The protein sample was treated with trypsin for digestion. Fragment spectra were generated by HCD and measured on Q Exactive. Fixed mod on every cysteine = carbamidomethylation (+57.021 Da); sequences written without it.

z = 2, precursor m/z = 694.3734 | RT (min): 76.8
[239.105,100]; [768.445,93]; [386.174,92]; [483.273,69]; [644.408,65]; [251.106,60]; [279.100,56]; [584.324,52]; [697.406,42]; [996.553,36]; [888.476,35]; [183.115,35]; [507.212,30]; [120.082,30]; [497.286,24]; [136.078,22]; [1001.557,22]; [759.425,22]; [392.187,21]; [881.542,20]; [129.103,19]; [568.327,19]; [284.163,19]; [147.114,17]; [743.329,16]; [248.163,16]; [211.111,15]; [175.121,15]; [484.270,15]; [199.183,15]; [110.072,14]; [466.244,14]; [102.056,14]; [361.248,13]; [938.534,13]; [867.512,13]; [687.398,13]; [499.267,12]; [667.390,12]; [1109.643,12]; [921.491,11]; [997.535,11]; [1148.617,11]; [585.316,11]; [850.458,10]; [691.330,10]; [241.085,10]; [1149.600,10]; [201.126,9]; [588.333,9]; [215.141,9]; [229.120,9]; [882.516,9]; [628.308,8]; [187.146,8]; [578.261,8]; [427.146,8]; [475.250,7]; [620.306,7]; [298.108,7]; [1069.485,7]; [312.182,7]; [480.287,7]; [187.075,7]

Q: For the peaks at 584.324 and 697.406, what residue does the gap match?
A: Here the gap is 113.082, a match for leucine or isoleucine (L/I) with its residue mass of 113.084.

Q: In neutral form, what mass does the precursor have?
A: 1386.732 Da; that is (m/z − 1.00728) times 2.

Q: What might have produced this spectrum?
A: {"DYLDIAITPPNR": "99%"}

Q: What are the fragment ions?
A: 136.078 is immonium Y, 175.121 is y1+, 251.106 is a2+, 279.100 is b2+, 392.187 is b3+, 466.244 is y4-NH3+, 483.273 is y4+, 507.212 is b4+, 584.324 is y5+, 620.306 is b5+, 691.330 is b6+, 697.406 is y6+, 768.445 is y7+, 881.542 is y8+, 996.553 is y9+, 1109.643 is y10+

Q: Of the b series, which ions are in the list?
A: b2, b3, b4, b5 and b6.

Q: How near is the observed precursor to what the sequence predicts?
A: Expected m/z 694.3644; deviation +12.9 ppm.

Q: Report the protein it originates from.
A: Histone deacetylase complex subunit SAP18 (SAP18, O00422), residues 131 to 142.